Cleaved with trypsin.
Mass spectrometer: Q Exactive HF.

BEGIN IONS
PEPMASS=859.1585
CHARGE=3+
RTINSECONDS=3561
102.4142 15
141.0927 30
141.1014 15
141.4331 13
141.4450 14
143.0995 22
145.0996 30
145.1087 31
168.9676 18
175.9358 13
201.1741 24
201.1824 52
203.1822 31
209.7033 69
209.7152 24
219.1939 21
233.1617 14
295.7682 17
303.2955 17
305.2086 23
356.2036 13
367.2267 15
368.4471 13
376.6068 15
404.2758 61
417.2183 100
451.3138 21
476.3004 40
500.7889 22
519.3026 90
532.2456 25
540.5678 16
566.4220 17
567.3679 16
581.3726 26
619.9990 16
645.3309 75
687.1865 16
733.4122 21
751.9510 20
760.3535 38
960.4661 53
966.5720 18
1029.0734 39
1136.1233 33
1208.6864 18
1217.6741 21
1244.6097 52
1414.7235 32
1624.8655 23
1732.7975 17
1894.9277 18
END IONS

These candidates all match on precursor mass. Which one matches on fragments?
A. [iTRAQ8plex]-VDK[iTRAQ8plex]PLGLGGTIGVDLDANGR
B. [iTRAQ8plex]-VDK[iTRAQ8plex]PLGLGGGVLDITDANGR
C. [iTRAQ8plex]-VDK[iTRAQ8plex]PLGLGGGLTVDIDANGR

C, i.e. [iTRAQ8plex]-VDK[iTRAQ8plex]PLGLGGGLTVDIDANGR. Series b and y, matched ions: 12 for A, 11 for B and 14 for C.

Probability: 0.99
Peaks accounted for: tag ion at 305.21; b1 at 404.28; y4 at 417.22; b3++ at 476.30; b2 at 519.30; y5 at 532.25; b5++ at 581.37; y6 at 645.33; b10++ at 751.95; y7 at 760.35; y9 at 960.47; y18++ at 1029.07; y13 at 1244.61; y15 at 1414.72; y17 at 1624.87